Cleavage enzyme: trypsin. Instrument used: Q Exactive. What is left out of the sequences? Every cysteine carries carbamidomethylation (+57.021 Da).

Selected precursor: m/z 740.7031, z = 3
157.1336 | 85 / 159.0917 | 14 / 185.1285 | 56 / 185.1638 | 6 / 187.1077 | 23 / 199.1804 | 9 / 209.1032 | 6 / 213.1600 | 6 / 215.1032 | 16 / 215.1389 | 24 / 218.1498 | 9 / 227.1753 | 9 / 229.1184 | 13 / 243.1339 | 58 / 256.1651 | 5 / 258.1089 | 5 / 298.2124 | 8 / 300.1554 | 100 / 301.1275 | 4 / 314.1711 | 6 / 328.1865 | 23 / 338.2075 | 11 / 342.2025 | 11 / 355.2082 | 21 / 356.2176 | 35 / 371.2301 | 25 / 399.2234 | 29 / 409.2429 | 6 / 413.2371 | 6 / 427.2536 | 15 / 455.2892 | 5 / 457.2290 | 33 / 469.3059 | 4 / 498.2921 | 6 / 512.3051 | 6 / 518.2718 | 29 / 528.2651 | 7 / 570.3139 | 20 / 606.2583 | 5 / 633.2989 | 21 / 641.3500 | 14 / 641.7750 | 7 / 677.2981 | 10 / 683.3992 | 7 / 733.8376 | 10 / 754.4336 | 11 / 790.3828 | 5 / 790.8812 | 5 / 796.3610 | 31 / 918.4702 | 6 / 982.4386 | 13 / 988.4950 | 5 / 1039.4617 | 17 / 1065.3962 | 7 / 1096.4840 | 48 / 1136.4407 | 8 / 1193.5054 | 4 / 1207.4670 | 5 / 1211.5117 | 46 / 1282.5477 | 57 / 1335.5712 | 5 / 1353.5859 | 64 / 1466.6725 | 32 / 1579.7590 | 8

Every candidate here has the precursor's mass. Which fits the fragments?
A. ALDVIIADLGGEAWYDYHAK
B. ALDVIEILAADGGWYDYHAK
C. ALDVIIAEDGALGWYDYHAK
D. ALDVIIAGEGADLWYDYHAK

Select B (ALDVIEILAADGGWYDYHAK). Count the b and y ions that match: 10 for A, 24 for B, 11 for C and 10 for D.

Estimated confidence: 99%
Explained peaks: 157.1336 is a2; 159.0917 is W immonium; 185.1285 is b2; 185.1638 is internal VI-CO; 187.1077 is internal DV-CO; 199.1804 is internal IL-CO; 209.1032 is internal HA; 213.1600 is internal VI; 215.1032 is internal DV; 215.1389 is internal IE-CO; 218.1498 is y2; 227.1753 is internal IL; 229.1184 is internal LD; 243.1339 is internal IE; 256.1651 is internal LAA; 258.1089 is internal AAD; 298.2124 is internal ILA; 300.1554 is b3; 301.1275 is internal YH; 328.1865 is internal LDV; 338.2075 is internal IEI-H2O; 342.2025 is internal VIE; 355.2082 is y3; 356.2176 is internal IEI; 371.2301 is a4; 399.2234 is b4; 427.2536 is internal EILA; 455.2892 is internal VIEI; 457.2290 is internal DVIE; 512.3051 is b5; 518.2718 is y4; 606.2583 is y10²⁺; 633.2989 is y5; 641.3500 is b6; 641.7750 is y11²⁺; 677.2981 is y12²⁺; 733.8376 is y13²⁺; 754.4336 is b7; 790.3828 is y14²⁺; 790.8812 is y14²⁺+i; 796.3610 is y6; 982.4386 is y7; 1039.4617 is y8; 1096.4840 is y9; 1193.5054 is y10-H2O; 1211.5117 is y10; 1282.5477 is y11; 1335.5712 is y12-H2O; 1353.5859 is y12; 1466.6725 is y13; 1579.7590 is y14